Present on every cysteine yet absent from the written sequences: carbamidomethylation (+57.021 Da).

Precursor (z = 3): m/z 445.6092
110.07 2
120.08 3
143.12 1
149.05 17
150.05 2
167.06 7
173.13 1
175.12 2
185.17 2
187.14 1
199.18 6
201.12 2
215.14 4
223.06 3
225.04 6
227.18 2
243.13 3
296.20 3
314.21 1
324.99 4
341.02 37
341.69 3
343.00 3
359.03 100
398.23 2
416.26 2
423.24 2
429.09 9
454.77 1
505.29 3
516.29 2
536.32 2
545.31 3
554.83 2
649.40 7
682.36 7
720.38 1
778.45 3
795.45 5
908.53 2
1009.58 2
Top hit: ILVTLLHELQR (0.50); alternatively ILVTLIHELQR (0.50)
Precursor neutral mass: 1333.806 Da
Fragment assignments under the best match:
682.36: y5
199.18: a2
795.45: y6
341.69: y5 2+
545.31: y4
505.29: y8 2+
175.12: y1
554.83: y9 2+
1009.58: y8
227.18: b2
110.07: imm H
908.53: y7
416.26: y3
398.23: y6 2+
454.77: y7 2+
Probably mixed in: LELLTFR, charge 2, m/z 446.27; its peaks: b2 243.13, y3 423.24, y4 536.32, y5 649.40, y6 778.45

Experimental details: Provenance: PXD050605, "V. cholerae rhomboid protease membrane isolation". Sample origin: Vibrio cholerae O1 biovar El Tor str. N16961. Conditions of this sample: strain: N16961; material: membrane fraction; fraction: gel band 10. The proteins underwent trypsin digestion. The data come from Orbitrap Fusion Lumos.